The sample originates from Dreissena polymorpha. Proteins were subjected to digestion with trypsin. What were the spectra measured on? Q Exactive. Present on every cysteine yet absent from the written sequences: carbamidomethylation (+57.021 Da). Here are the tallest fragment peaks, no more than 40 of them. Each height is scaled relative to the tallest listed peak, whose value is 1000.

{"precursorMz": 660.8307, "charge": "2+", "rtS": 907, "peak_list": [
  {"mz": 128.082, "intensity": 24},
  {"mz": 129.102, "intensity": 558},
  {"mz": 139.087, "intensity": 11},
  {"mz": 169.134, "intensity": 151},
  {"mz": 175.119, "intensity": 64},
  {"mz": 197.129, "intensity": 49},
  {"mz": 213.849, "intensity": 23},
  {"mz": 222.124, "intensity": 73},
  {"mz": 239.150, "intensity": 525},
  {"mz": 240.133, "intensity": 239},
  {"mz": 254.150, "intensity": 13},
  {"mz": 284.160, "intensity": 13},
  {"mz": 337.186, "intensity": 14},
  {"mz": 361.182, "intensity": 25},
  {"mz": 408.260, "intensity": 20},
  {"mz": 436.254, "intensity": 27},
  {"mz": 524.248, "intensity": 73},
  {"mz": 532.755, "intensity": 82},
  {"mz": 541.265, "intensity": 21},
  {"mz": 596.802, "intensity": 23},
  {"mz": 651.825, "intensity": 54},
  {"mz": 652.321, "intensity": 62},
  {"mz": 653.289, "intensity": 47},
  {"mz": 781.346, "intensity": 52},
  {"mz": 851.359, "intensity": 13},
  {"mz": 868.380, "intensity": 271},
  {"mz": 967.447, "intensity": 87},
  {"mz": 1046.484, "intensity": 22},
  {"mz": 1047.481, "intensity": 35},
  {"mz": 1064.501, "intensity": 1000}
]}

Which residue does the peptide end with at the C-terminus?
R = arginine.

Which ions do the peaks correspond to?
175.119 y1; 361.182 y3; 524.248 y4; 653.289 y5; 781.346 y6; 868.380 y7; 967.447 y8; 1064.501 y9; 532.755 y9(2+); 596.802 y10(2+); 851.359 y7-17; 1046.484 y9-18; 1047.481 y9-17; 239.150 b2-18; 240.133 b2-17; 337.186 b3-17; 436.254 b4-17; 651.825 precursor-18(2+); 652.321 precursor-17(2+); 169.134 internal PV-28; 197.129 internal PV; 284.160 internal PVS; 541.265 internal PVSQE

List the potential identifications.
- QKPVSQEYGER, probability 99%